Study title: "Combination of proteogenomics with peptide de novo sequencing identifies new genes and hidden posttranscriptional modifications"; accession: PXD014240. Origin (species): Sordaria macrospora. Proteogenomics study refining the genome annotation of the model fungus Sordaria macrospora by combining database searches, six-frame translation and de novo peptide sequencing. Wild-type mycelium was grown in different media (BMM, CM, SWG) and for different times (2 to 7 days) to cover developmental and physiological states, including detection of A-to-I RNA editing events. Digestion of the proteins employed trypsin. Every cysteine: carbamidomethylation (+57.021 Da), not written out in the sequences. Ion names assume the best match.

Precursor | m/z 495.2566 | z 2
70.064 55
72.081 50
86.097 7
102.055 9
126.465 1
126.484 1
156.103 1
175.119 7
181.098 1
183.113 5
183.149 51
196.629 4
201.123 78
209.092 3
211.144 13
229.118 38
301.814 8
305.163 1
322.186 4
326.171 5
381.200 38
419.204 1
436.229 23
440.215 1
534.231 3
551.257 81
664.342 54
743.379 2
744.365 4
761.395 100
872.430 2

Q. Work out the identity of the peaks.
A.
m/z 175.119: y1 +R
m/z 322.186: y2 +F
m/z 436.229: y3 +N
m/z 551.257: y4 +D
m/z 664.342: y5 +I
m/z 761.395: y6 +P
m/z 381.200: y6(2+)
m/z 229.118: b2 +VE
m/z 326.171: b3 +P
m/z 305.163: y2-NH3
m/z 419.204: y3-NH3
m/z 534.231: y4-NH3
m/z 743.379: y6-H2O
m/z 744.365: y6-NH3
m/z 872.430: y7-H2O
m/z 201.123: a2
m/z 183.149: internal PI-CO
m/z 211.144: internal PI
m/z 440.215: internal PIDN
m/z 70.064: immonium P
m/z 72.081: immonium V
m/z 86.097: immonium L/I
m/z 102.055: immonium E

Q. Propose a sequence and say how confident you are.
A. VEPIDNFR, probability 0.99

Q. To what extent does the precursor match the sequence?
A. Theoretical m/z 495.2562; mass error +0.9 ppm.

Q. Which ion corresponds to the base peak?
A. The peak at m/z 761.395 is y6: the last 6 residues (PIDNFR), charge 1+.

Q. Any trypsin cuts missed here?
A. The peptide contains none.